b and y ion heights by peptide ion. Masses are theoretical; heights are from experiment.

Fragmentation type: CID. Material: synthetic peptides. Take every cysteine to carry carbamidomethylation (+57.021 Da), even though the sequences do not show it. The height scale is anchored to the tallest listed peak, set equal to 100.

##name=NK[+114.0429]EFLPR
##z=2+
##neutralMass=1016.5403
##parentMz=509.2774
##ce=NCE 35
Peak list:
175.119 10.00% "y1"
272.172 100.00% "y2"
317.153 1.00% "b4^2+"
331.187 1.00% "y5^2+"
357.188 38.99% "b2"
373.695 3.00% "b5^2+"
385.256 33.01% "y3"
422.222 1.00% "b6^2+"
452.256 85.01% "y6^2+"
486.231 23.00% "b3"
532.324 37.01% "y4"
633.299 14.00% "b4"
661.367 85.01% "y5"
746.383 40.99% "b5"
843.436 5.00% "b6"
903.505 3.00% "y6"
//

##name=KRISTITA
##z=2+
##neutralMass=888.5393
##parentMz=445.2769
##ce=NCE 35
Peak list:
191.103 56.01% "y2"
285.203 6.00% "b2"
304.187 2.00% "y3"
350.229 20.00% "b6^2+"
381.229 1.00% "y7^2+"
398.287 4.00% "b3"
400.753 79.00% "b7^2+"
405.234 2.00% "y4"
485.319 3.00% "b4"
586.367 9.00% "b5"
605.350 1.00% "y6"
699.451 100.00% "b6"
761.452 3.00% "y7"
800.499 2.00% "b7"
//

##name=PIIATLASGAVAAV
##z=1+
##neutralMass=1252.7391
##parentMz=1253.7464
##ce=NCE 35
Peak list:
609.397 3.00% "b6"
680.434 8.00% "b7"
767.466 5.00% "b8"
824.488 6.00% "b9"
859.488 2.00% "y10"
895.525 42.99% "b10"
994.593 73.00% "b11"
1065.630 79.00% "b12"
1136.667 100.00% "b13"
//

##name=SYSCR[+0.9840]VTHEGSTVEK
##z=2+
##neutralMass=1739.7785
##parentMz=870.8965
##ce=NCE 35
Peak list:
251.103 2.00% "b2"
276.155 10.00% "y2"
338.135 1.00% "b3"
375.224 6.00% "y3"
476.271 13.00% "y4"
494.241 5.00% "y9^2+"
496.716 3.00% "b8^2+"
498.165 6.00% "b4"
563.304 9.00% "y5"
589.748 2.00% "b10^2+"
620.325 50.98% "y6"
702.333 20.00% "y12^2+"
745.849 34.01% "y13^2+"
749.368 37.99% "y7"
754.319 2.00% "b6"
797.844 4.00% "b14^2+"
827.380 18.01% "y14^2+"
886.427 35.01% "y8"
987.474 100.00% "y9"
992.425 9.00% "b8"
1086.543 62.01% "y10"
1121.468 13.00% "b9"
1178.490 8.00% "b10"
1243.628 7.00% "y11"
1265.521 8.00% "b11"
1366.569 2.00% "b12"
1403.658 3.00% "y12"
1465.638 14.00% "b13"
1490.690 2.00% "y13"
1594.680 6.00% "b14"
//

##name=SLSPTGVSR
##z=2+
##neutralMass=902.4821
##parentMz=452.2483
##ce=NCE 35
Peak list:
201.123 36.55% "b2"
262.151 7.69% "y2"
288.155 32.69% "b3"
308.674 17.31% "y6^2+"
352.190 67.29% "y7^2+"
418.241 3.85% "y4"
519.289 1.92% "y5"
616.341 61.52% "y6"
642.346 5.77% "b7"
703.373 100.00% "y7"
//

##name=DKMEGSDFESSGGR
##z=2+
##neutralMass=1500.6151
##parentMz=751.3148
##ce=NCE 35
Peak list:
244.129 8.00% "b2"
289.162 3.00% "y3"
370.172 3.00% "y7^2+"
375.170 15.00% "b3"
376.194 9.00% "y4"
427.686 2.00% "y8^2+"
463.226 22.00% "y5"
499.712 2.00% "y10^2+"
504.212 14.00% "b4"
520.206 3.00% "b9^2+"
561.234 5.00% "b5"
563.721 1.00% "b10^2+"
592.269 18.99% "y6"
607.237 2.00% "b11^2+"
629.754 4.00% "y12^2+"
648.266 6.00% "b6"
693.801 56.98% "y13^2+"
739.337 40.99% "y7"
763.293 12.00% "b7"
854.364 21.00% "y8"
910.361 4.00% "b8"
941.396 22.00% "y9"
998.417 100.00% "y10"
1039.404 10.00% "b9"
1126.436 3.00% "b10"
1127.460 70.02% "y11"
1213.468 2.00% "b11"
1258.500 60.99% "y12"
1327.511 2.00% "b13"
//

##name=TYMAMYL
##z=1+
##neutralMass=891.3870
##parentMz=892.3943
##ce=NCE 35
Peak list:
295.165 5.00% "y2"
396.159 5.00% "b3"
426.206 3.00% "y3"
467.196 15.00% "b4"
497.243 10.00% "y4"
598.236 43.99% "b5"
628.283 10.00% "y5"
761.300 100.00% "b6"
//

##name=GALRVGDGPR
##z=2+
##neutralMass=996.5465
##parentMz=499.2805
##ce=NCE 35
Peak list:
175.119 5.00% "y1"
242.150 1.00% "b3"
329.193 83.98% "y3"
335.188 2.00% "b7^2+"
398.251 3.00% "b4"
412.225 1.00% "b9^2+"
435.251 1.00% "y8^2+"
444.220 2.00% "y4"
470.770 2.00% "y9^2+"
554.341 1.00% "b6"
600.310 4.00% "y6"
669.368 100.00% "b7"
726.389 2.00% "b8"
823.442 1.00% "b9"
//

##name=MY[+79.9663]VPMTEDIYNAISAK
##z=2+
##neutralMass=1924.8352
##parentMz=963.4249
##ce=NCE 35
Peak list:
305.182 3.00% "y3"
375.077 24.00% "b2"
418.266 3.00% "y4"
440.250 3.00% "y8^2+"
474.146 48.00% "b3"
489.303 1.00% "y5"
497.764 1.00% "y9^2+"
571.199 3.00% "b4"
603.346 8.00% "y6"
678.329 2.00% "y12^2+"
702.239 14.00% "b5"
726.856 6.00% "y13^2+"
766.409 12.00% "y7"
776.390 22.00% "y14^2+"
803.287 6.00% "b6"
879.493 9.00% "y8"
932.329 30.00% "b7"
994.520 9.00% "y9"
1047.356 5.00% "b8"
1123.563 9.00% "y10"
1160.440 9.00% "b9"
1224.611 23.00% "y11"
1323.504 4.00% "b10"
1355.651 2.00% "y12"
1437.547 3.00% "b11"
1452.704 100.00% "y13"
1508.584 4.00% "b12"
1551.772 5.00% "y14"
1621.668 5.00% "b13"
1779.737 3.00% "b15"
//

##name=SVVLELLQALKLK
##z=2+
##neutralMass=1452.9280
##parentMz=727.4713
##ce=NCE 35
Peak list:
260.197 18.01% "y2"
286.176 21.00% "b3"
388.292 31.01% "y3"
399.260 8.00% "b4"
463.823 3.00% "y8^2+"
501.376 21.00% "y4"
528.303 18.01% "b5"
572.413 36.01% "y5"
584.887 39.99% "y10^2+"
597.876 4.00% "b11^2+"
634.421 100.00% "y11^2+"
641.387 16.00% "b6"
654.419 1.00% "b12^2+"
683.955 22.00% "y12^2+"
700.472 62.01% "y6"
754.471 11.00% "b7"
813.556 75.00% "y7"
882.529 7.00% "b8"
926.640 62.01% "y8"
953.567 38.99% "b9"
1055.682 60.99% "y9"
1066.651 22.00% "b10"
1168.766 38.99% "y10"
1194.746 4.00% "b11"
1267.835 13.00% "y11"
1307.830 30.00% "b12"
//

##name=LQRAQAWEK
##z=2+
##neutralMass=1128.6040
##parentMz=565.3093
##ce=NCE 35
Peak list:
242.150 3.00% "b2"
276.155 17.00% "y2"
299.177 3.00% "b5^2+"
398.251 10.00% "b3"
427.735 12.00% "b7^2+"
444.738 4.00% "y7^2+"
462.235 22.00% "y3"
469.288 10.00% "b4"
492.257 17.00% "b8^2+"
508.767 11.00% "y8^2+"
533.272 38.99% "y4"
597.347 28.00% "b5"
661.330 4.00% "y5"
668.384 40.99% "b6"
732.367 14.00% "y6"
854.463 87.01% "b7"
888.469 10.00% "y7"
983.506 100.00% "b8"
//

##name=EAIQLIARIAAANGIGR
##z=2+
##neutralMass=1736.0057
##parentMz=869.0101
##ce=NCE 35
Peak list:
314.171 11.11% "b3"
402.246 16.66% "y4"
442.230 16.66% "b4"
448.272 11.11% "b8^2+"
499.796 11.11% "y10^2+"
516.289 16.66% "y5"
535.315 5.55% "y11^2+"
540.332 11.11% "b10^2+"
555.314 22.22% "b5"
575.851 11.11% "b11^2+"
587.326 22.22% "y6"
591.857 5.55% "y12^2+"
611.369 11.11% "b12^2+"
648.399 22.22% "y13^2+"
658.363 38.89% "y7"
668.398 16.66% "b6"
696.902 27.78% "b14^2+"
712.428 27.78% "y14^2+"
729.400 61.13% "y8"
739.435 16.66% "b7"
753.444 5.55% "b15^2+"
768.970 22.22% "y15^2+"
781.954 5.55% "b16^2+"
804.489 94.43% "y16^2+"
842.484 100.00% "y9"
895.536 27.78% "b8"
1008.620 27.78% "b9"
1079.657 50.00% "b10"
1150.694 33.33% "b11"
1221.731 38.89% "b12"
1335.774 27.78% "b13"
1392.796 22.22% "b14"
1423.849 5.55% "y14"
1505.880 11.11% "b15"
1562.901 33.33% "b16"
//